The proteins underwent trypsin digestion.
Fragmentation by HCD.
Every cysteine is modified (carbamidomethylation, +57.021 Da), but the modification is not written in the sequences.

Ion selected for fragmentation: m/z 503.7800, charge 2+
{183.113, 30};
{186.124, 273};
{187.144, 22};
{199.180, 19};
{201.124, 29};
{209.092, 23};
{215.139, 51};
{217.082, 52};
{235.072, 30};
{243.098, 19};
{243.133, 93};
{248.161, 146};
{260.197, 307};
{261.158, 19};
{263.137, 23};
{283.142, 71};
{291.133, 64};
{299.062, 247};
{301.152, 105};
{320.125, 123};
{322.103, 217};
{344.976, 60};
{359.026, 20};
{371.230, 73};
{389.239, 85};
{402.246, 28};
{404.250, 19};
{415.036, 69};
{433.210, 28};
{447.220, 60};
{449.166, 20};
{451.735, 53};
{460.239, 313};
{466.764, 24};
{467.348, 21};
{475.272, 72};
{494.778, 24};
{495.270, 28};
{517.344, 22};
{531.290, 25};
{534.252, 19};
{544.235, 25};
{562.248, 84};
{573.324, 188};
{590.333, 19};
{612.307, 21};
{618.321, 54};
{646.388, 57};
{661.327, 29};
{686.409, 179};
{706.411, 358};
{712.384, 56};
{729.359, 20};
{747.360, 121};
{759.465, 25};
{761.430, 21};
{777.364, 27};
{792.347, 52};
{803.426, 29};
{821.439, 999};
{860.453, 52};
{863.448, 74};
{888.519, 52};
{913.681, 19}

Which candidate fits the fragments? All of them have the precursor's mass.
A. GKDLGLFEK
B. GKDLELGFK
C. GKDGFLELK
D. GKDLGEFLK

Choice C (GKDGFLELK). In terms of matched b and y ions, the counts are 6 for A, 6 for B, 10 for C and 8 for D.

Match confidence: near certain, 99%
Peaks accounted for:
821.439: y7+
706.411: y6+
260.197: y2+
186.124: b2+
320.125: internal-DGF
747.360: b7+
301.152: b3+
243.133: internal-LE
389.239: y3+
371.230: y3-H2O+
475.272: y8++
283.142: b3-H2O+
447.220: internal-GFLE
618.321: b6+
860.453: b8+
215.139: internal-LE-CO
803.426: y7-H2O+
433.210: internal-DGFL
495.270: precursor-NH3++
494.778: precursor-H2O++
466.764: y8-NH3++
729.359: b7-H2O+
590.333: a6+
261.158: internal-FL